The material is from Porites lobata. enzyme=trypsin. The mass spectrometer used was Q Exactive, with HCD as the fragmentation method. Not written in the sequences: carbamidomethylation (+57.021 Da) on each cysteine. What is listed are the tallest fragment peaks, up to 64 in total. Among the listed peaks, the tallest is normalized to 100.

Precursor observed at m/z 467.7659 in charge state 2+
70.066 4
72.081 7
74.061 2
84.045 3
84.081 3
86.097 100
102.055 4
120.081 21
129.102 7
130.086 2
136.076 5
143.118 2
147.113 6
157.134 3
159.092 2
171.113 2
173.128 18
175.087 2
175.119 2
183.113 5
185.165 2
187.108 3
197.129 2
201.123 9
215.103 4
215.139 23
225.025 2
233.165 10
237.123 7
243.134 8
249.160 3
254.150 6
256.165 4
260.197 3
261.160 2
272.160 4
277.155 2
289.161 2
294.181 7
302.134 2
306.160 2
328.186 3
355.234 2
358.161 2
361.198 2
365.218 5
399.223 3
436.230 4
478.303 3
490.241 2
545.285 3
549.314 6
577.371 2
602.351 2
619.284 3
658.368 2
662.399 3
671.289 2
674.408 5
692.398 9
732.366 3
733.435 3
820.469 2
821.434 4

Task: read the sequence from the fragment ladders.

With m/z 467.7659 and charge 2+, the precursor has a neutral mass of 933.517 Da.

y series (read from the C-terminus; start 19.018, water plus a proton):
y1 147.113: +128.095 = K
y2 294.181: +147.068 = F
y3 365.218: +71.037 = A
y4 478.303: +113.085 = L/I
y5 577.371: +99.068 = V
y6 692.398: +115.027 = D
y7 821.434: +129.036 = E
Gap from the last y ion to MH+: 113.09 = L/I

b series from the N-terminal end, starting value H+ (1.007):
b2 243.134: +242.127 = a gap that fits E + L/I, or K + N (order open)
b3 358.161: +115.027 = D

LEDVLAFK is the matched peptide, and its calculated mass is 933.517 Da. Telling L from I takes more than these masses.

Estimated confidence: firm, 99%
Ions assigned:
72.081 immonium V
84.045 immonium E-H2O
84.081 immonium K-NH3
86.097 immonium L/I
102.055 immonium E
120.081 immonium F
129.102 y1-H2O
130.086 y1-NH3
147.113 y1
187.108 internal DV-CO
215.103 internal DV
215.139 a2
243.134 b2
277.155 y2-NH3
294.181 y2
328.186 internal DVL
358.161 b3
365.218 y3
399.223 internal DVLA
478.303 y4
577.371 y5
692.398 y6
821.434 y7